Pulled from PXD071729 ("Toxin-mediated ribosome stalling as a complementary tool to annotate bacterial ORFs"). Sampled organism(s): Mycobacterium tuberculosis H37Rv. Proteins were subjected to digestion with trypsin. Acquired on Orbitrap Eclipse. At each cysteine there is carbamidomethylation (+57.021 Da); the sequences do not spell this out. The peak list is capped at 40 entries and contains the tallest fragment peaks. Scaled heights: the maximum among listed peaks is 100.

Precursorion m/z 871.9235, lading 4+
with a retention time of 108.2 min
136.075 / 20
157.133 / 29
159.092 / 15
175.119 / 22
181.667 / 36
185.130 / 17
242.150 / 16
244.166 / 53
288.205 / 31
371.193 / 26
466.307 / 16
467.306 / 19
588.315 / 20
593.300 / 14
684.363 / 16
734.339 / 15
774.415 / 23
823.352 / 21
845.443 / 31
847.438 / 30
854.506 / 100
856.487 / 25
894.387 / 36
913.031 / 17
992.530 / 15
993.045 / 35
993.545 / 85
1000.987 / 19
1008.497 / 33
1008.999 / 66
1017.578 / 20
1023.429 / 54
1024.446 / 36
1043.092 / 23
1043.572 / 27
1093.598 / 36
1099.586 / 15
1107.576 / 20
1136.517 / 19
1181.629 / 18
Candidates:
1. AIADIEAYPQWISEYKEVEILEADDEGYPK (probable)
Calculated mass: 3483.6610 Da | Precursor mass error: +1.1 ppm | Protein's organism: Mycobacterium tuberculosis | Observed mass: 3483.665 Da | Order taken from the database: A1-I2, A3-D4, I5-A7, P9-I20, E26-Y28, P29-K30
Marked peaks: Y immonium = 136.075 | a2 = 157.133 | W immonium = 159.092 | b2 = 185.130 | y2 = 244.166 | b4 = 371.193 | y5 = 593.300 | b7 = 684.363 | y7 = 823.352 | b8 = 847.438 | y8 = 894.387 | y9 = 1023.429 | y10 = 1136.517